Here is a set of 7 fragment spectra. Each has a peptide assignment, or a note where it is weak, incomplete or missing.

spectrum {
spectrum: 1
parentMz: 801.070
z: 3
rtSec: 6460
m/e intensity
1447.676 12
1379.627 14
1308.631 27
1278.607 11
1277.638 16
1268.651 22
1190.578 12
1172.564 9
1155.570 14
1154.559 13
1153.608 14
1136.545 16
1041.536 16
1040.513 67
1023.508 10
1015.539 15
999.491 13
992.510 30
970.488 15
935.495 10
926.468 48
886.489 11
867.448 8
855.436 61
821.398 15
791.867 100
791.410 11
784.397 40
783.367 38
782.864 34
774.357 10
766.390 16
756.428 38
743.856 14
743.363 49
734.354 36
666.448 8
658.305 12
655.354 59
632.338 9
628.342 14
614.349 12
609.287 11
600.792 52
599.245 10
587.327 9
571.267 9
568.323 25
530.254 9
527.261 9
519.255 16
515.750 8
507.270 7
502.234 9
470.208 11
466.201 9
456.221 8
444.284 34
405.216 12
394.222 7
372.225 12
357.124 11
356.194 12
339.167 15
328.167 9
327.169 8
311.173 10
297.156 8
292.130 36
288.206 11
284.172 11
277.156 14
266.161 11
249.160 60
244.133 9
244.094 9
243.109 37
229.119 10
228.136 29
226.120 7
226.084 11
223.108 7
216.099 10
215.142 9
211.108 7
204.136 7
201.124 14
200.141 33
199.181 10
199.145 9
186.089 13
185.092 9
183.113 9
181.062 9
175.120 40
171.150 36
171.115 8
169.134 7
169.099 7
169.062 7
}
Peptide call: IYQNIQDGSLDLNAAESGVQHK via the M+1 peak, fairly confident, 90%
Modified residues: none
From protein: Ras-related protein Rab-14 (RAB14, P61106)
Observed mass: 2400.188 Da (M+1 peak)
Labelled peaks: 249.160 = a2, 266.161 = y2-H2O, 277.156 = b2, 284.172 = y2, 356.194 = internal QNI, 394.222 = y3-H2O, 405.216 = b3, 502.234 = b4-NH3, 519.255 = b4, 568.323 = y5, 632.338 = b5, 655.354 = y6, 766.390 = y7-H2O, 784.397 = y7, 855.436 = y8, 926.468 = y9, 1040.513 = y10, 1153.608 = y11

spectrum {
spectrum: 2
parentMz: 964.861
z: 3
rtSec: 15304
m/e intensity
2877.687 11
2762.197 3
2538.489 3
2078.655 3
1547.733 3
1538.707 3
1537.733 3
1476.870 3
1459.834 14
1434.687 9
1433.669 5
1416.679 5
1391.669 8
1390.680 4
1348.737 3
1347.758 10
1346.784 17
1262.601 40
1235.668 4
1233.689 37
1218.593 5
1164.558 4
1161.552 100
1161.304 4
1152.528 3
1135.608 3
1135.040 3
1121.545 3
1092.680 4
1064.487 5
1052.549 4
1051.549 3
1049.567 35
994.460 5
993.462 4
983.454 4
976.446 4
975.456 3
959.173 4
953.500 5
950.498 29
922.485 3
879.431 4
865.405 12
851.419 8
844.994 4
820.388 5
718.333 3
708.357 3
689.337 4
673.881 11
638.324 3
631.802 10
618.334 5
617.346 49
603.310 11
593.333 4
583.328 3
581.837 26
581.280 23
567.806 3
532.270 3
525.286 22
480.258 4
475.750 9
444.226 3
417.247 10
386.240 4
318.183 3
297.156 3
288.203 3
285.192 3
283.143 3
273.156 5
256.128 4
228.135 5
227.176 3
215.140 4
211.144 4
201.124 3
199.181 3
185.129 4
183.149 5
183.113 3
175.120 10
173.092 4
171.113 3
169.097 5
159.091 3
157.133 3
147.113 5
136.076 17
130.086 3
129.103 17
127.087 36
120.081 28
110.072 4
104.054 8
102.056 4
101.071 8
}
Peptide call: ALTGHLEEVVLALLK(carb)TPAQFDADELR, confident, 99%
Modified residues: carbamylation on K15
From protein: Annexin A1 (ANXA1, P04083)
Observed mass: 2891.561 Da
Labelled peaks: 101.071 = Imm-Q, 102.056 = Imm-E, 110.072 = Imm-H, 120.081 = Imm-F, 157.133 = a2, 169.097 = internal PA, 175.120 = y1, 185.129 = b2, 199.181 = internal LL-CO, 215.140 = internal LT, 227.176 = internal LL, 273.156 = internal K(carb)T, 285.192 = internal LK(carb), 288.203 = y2, 297.156 = internal PAQ, 386.240 = internal LK(carb)T, 417.247 = y3, 444.226 = internal PAQF, 475.750 = b9++, 480.258 = b5, 525.286 = b10++, 532.270 = y4, 581.280 = y10++, 581.837 = b11++, 593.333 = b6, 603.310 = y5, 617.346 = b12++, 631.802 = y11++, 673.881 = b13++, 708.357 = y12-H2O++, 718.333 = y6, 851.419 = b8, 865.405 = y7, 922.485 = y16++, 950.498 = b9, 959.173 = precursor-NH3+++, 975.456 = y8-H2O, 976.446 = y8-NH3, 993.462 = y8, 994.460 = y8 13C, 1049.567 = b10, 1064.487 = y9, 1161.552 = y10, 1233.689 = b12, 1262.601 = y11, 1346.784 = b13, 1416.679 = y12-NH3, 1459.834 = b14

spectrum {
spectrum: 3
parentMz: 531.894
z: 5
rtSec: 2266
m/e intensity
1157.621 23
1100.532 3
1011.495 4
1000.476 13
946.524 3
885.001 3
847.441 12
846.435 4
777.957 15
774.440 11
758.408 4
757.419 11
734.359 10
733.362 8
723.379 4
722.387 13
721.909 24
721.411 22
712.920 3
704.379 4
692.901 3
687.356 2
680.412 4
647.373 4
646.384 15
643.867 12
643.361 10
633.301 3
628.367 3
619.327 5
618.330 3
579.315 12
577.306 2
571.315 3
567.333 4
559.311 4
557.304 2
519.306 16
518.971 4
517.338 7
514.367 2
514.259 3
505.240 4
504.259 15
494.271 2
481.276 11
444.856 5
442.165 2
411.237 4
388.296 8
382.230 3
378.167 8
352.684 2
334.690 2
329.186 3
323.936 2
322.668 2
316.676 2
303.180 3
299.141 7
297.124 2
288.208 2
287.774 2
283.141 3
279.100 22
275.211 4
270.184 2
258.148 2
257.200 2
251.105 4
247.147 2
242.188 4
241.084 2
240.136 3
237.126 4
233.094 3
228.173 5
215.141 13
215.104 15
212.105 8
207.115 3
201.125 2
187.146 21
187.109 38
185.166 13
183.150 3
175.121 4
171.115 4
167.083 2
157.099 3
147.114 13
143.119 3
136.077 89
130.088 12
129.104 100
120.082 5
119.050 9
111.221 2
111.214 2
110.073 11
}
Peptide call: EGTRVASIETGLAAAAAKLAQQELQ(deam)K, doubtful, 20% / EGTRVASIETGLAAAAAKLAQ(deam)QELQK, doubtful, 15% / EGTRVASIETGLAAAAAKLAQQ(deam)ELQK, doubtful, 10% / something else, tentative, 55%
Observed mass: 2654.434 Da
Labelled peaks for the first candidate: 129.104 = y1-H2O, 130.088 = y1-NH3, 147.114 = y1, 258.148 = y2-H2O, 481.276 = y14+++, 514.259 = b10-NH3++, 518.971 = y15+++, 721.411 = y14++, 721.909 = y14++ 13C, 777.957 = y15++

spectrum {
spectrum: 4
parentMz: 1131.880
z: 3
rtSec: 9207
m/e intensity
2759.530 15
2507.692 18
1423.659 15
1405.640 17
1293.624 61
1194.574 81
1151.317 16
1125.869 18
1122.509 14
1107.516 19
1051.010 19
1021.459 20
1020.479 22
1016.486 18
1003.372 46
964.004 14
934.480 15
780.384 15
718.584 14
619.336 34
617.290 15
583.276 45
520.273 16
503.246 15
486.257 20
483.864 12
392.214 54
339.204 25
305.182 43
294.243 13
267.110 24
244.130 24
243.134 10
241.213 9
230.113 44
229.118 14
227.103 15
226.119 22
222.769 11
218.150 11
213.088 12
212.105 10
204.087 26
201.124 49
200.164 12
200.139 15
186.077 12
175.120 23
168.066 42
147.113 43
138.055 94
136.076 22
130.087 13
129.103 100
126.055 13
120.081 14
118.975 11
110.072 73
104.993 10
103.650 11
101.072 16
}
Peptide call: KDIENQYETQITQIEHEVSSSGQEVQSSAK via the M+1 peak, tentative, 55% / KDIENQ(deam)YETQITQIEHEVSSSGQEVQSSAK, doubtful, 10% / KDIENQYETQITQ(deam)IEHEVSSSGQEVQSSAK, doubtful, 10% / KDIEN(deam)QYETQITQIEHEVSSSGQEVQSSAK, doubtful, 5% / something else, doubtful, 20%
From protein: Keratin, type I cytoskeletal 9 (KRT9, P35527)
Observed mass: 3392.618 Da (M+1 peak)
Labelled peaks for the first candidate: 101.072 = Imm-Q, 110.072 = Imm-H, 129.103 = y1-H2O, 130.087 = y1-NH3, 136.076 = Imm-Y, 147.113 = y1, 200.139 = y2-H2O, 201.124 = y2-NH3, 212.105 = internal TQ-H2O, 218.150 = y2, 226.119 = b2-H2O, 227.103 = b2-NH3, 229.118 = internal DI, 230.113 = internal TQ, 243.134 = internal IE, 244.130 = b2, 267.110 = internal EH, 305.182 = y3, 339.204 = b3-H2O, 392.214 = y4, 486.257 = b4, 503.246 = y5-NH3, 520.273 = y5, 583.276 = b5-NH3, 619.336 = y6, 1125.869 = precursor-NH3+++, 1293.624 = y13, 1405.640 = y14-NH3

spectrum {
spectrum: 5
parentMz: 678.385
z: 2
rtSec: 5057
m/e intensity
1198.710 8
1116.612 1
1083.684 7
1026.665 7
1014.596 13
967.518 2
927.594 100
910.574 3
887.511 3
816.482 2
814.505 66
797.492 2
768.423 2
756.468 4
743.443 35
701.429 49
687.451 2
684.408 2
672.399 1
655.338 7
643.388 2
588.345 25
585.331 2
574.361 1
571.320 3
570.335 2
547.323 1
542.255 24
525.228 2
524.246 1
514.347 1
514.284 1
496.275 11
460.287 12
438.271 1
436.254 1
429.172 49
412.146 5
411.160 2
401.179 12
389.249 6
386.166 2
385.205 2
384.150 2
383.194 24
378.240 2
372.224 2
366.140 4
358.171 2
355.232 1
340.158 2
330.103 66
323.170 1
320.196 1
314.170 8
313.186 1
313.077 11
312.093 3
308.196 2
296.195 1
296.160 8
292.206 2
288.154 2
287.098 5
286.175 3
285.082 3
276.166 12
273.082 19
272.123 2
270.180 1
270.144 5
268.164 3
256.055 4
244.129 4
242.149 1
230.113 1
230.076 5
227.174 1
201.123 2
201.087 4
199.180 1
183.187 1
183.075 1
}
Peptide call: (carb)-NDGVLLLQALTR, confident, 99%
Modified residues: carbamylation on the N-terminus
From protein: General vesicular transport factor p115 (USO1, O60763)
Observed mass: 1354.755 Da
Labelled peaks: 199.180 = internal LL-CO, 227.174 = internal LL, 242.149 = internal LQ, 256.055 = b2-NH3, 268.164 = internal ALT-H2O, 270.180 = internal GVL, 272.123 = internal DGV, 273.082 = b2, 276.166 = y2, 286.175 = internal ALT, 312.093 = b3-H2O, 313.077 = b3-NH3, 313.186 = internal LQA, 330.103 = b3, 355.232 = internal LLQ, 372.224 = y3-NH3, 385.205 = internal DGVL, 389.249 = y3, 401.179 = a4, 411.160 = b4-H2O, 412.146 = b4-NH3, 429.172 = b4, 460.287 = y4, 524.246 = b5-H2O, 525.228 = b5-NH3, 542.255 = b5, 570.335 = y5-H2O, 571.320 = y5-NH3, 588.345 = y5, 655.338 = b6, 684.408 = y6-NH3, 701.429 = y6, 768.423 = b7, 797.492 = y7-NH3, 814.505 = y7, 910.574 = y8-NH3, 927.594 = y8, 967.518 = b9, 1026.665 = y9, 1083.684 = y10, 1198.710 = y11

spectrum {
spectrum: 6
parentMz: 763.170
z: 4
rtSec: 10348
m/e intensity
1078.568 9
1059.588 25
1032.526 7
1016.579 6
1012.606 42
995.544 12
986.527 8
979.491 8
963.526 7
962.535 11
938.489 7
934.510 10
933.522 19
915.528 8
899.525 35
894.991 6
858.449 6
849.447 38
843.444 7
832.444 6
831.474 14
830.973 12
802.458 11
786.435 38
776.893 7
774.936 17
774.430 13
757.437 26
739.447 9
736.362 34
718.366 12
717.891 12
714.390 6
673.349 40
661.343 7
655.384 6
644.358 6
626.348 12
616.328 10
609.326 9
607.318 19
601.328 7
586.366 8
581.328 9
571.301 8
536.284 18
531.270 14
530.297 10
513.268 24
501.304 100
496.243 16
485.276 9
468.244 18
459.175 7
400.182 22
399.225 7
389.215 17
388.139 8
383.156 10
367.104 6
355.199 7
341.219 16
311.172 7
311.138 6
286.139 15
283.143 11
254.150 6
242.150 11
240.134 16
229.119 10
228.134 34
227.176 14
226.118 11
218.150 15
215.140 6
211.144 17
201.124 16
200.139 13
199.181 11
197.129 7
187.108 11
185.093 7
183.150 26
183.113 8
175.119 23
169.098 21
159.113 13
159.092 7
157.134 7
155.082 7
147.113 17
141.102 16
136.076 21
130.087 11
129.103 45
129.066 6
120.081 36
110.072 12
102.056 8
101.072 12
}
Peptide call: VSGGGEKVQHVKDIILQSNPLLEAFGNAK via the M+1 peak, fairly confident, 90%
Modified residues: none
From protein: Unconventional myosin-If (MYO1F, O00160)
Observed mass: 3048.651 Da (M+1 peak)
Labelled peaks: 101.072 = Imm-Q, 102.056 = Imm-E, 110.072 = Imm-H, 120.081 = Imm-F, 129.103 = y1-H2O, 130.087 = y1-NH3, 147.113 = y1, 159.113 = a2, 169.098 = b2-H2O, 187.108 = b2, 200.139 = y2-H2O, 201.124 = y2-NH3, 218.150 = y2, 226.118 = b3-H2O, 283.143 = b4-H2O, 389.215 = y4, 530.297 = y10++, 531.270 = b11-NH3++, 536.284 = y5, 607.318 = y6, 661.343 = b13++, 717.891 = b14++, 736.362 = y7, 774.430 = b15++, 774.936 = b15++ 13C, 830.973 = b16++, 831.474 = b16++ 13C, 849.447 = y8, 894.991 = b17++, 962.535 = y9, 979.491 = b10, 986.527 = b19-H2O++, 995.544 = b19++, 1059.588 = y10, 1078.568 = b11

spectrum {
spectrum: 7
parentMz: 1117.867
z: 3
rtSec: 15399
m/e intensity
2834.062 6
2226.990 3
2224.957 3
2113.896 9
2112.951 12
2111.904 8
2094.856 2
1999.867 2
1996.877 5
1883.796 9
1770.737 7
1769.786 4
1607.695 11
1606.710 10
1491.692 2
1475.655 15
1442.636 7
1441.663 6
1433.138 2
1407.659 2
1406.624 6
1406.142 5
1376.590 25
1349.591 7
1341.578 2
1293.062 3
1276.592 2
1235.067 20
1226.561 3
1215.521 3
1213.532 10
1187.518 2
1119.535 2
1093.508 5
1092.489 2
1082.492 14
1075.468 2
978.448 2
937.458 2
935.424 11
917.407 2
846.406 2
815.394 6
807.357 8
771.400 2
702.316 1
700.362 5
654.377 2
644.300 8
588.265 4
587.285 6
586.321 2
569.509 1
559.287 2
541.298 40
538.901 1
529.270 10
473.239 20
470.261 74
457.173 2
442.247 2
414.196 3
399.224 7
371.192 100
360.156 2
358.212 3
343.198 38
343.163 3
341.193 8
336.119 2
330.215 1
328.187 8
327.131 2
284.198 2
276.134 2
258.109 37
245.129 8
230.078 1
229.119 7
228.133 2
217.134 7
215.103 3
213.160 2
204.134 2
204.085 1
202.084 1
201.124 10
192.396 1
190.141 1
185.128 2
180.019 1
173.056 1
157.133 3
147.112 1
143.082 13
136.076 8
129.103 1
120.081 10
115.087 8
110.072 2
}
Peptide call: (carb)-VDIVAINDPFIDLNYMVYMFQYDSTHGK, confident, 99%
Modified residues: carbamylation on the N-terminus
From protein: Glyceraldehyde-3-phosphate dehydrogenase (GAPDH, P04406)
Observed mass: 3350.579 Da
Labelled peaks: 110.072 = Imm-H, 115.087 = a1, 120.081 = Imm-F, 129.103 = y1-H2O, 136.076 = Imm-Y, 143.082 = b1, 147.112 = y1, 157.133 = internal AI-CO, 185.128 = internal AI, 201.124 = internal DI-CO, 202.084 = internal ND-CO, 204.134 = y2, 213.160 = internal IV, 217.134 = internal PF-CO, 228.133 = internal IN, 229.119 = internal DI, 230.078 = internal ND, 245.129 = internal PF, 258.109 = b2, 276.134 = internal FQ, 284.198 = internal IVA, 327.131 = internal NDP, 328.187 = internal DIV, 341.193 = y3, 343.163 = internal IND, 343.198 = a3, 358.212 = internal PFI, 360.156 = internal DPF, 371.192 = b3, 399.224 = internal DIVA, 414.196 = internal AIND, 442.247 = y4, 470.261 = b4, 473.239 = internal DPFI, 529.270 = y5, 541.298 = b5, 586.321 = internal PFIDL, 644.300 = y6, 654.377 = b6, 700.362 = internal PFIDLN, 807.357 = y7, 917.407 = y8-H2O, 935.424 = y8, 1082.492 = y9, 1213.532 = y10, 1226.561 = y20-NH3++, 1235.067 = y20++, 1349.591 = y22++, 1376.590 = y11, 1406.142 = y23++, 1433.138 = y24-NH3++, 1441.663 = y24++, 1475.655 = y12, 1606.710 = y13, 1769.786 = y14, 1883.796 = y15, 1996.877 = y16, 2111.904 = y17

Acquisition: The biological material was derived from Homo sapiens. The sample was digested using trypsin. Frag. method: HCD.